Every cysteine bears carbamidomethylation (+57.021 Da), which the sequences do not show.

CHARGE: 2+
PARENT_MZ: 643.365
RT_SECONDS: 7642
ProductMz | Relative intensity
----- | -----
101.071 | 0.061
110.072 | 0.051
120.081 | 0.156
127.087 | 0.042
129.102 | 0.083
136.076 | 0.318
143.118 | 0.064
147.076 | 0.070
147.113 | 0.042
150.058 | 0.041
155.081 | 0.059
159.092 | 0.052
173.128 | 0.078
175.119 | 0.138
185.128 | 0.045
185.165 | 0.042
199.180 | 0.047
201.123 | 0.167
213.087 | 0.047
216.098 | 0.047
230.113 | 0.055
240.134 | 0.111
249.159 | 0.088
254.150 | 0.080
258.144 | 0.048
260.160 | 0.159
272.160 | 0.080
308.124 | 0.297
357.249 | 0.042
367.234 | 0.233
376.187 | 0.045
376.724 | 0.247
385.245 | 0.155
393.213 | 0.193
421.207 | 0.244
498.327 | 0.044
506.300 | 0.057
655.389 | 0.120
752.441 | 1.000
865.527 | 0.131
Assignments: y1 +R = 175.12, y7 = 655.39, y8 +P = 752.44, y8++ = 376.72, y9 +L = 865.53, b2 +IS = 201.12, b3 +G = 258.14, b4 +Y = 421.21, b3-H2O = 240.13, a2 = 173.13, a4 = 393.21, internal PG-CO = 127.09, internal PG = 155.08, internal SGY = 308.12, imm Y = 136.08
Peptide: ISGYLPPGGIGVR - almost certain
Theoretical neutral mass: 1284.7190 Da
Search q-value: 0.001
Precursor neutral mass: 1284.715 Da

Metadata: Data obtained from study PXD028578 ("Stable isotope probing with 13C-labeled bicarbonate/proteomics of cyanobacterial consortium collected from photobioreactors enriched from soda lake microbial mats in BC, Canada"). This sample is of Phormidium sp. OSCR origin. Recorded for this sample: material: cell pellet; treatment: 13C-bicarbonate (2% 13C); setting: stirred photobioreactor, 16:8 h light:dark. The digest was prepared with trypsin. For these measurements the instrument was Q Exactive and fragmentation was done by HCD.